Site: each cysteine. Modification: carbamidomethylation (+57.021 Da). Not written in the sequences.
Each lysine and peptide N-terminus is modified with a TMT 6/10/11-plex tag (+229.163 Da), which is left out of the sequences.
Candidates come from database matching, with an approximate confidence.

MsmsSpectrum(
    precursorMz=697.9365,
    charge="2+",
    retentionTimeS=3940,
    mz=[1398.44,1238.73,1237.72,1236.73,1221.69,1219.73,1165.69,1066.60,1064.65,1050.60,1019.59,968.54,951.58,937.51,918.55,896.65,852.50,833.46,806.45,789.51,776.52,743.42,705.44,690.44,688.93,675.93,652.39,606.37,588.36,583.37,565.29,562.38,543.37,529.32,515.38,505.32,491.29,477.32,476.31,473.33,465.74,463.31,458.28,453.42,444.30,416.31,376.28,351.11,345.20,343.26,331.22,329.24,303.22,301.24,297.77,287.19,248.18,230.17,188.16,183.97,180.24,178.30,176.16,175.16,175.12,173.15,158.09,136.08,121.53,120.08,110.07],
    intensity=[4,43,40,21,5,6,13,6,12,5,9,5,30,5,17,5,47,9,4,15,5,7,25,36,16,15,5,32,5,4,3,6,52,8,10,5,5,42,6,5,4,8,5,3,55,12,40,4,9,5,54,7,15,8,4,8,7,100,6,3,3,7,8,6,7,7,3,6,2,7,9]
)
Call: TIVFVETK (more likely than not, 65%); or TLVFVETK (less likely, 35%)
The sequence fits with Ile and with Leu.
Measured neutral mass: 1393.858 Da
Fragment matches (top candidate): imm F at 120.08 | whole tag at 230.17 | a1+ at 303.22 | b1+ at 331.22 | y1+ at 376.28 | a2+ at 416.31 | b2+ at 444.30 | y2+ at 477.32 | a3+ at 515.38 | b3+ at 543.37 | y3+ at 606.37 | p-H2O++ at 688.93 | b4+ at 690.44 | y4+ at 705.44 | b5+ at 789.51 | y5+ at 852.50 | b6+ at 918.55 | y6+ at 951.58 | b7+ at 1019.59

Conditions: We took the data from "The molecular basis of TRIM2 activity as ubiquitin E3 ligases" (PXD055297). The study covers Homo sapiens and Mus musculus. Sample conditions: method: TMT isobaric labelling, high pH reversed-phase fractionation, nanoLC-MS/MS DDA; fraction: fraction 11. Proteolysis: trypsin. The technique used to fragment the peptides was HCD.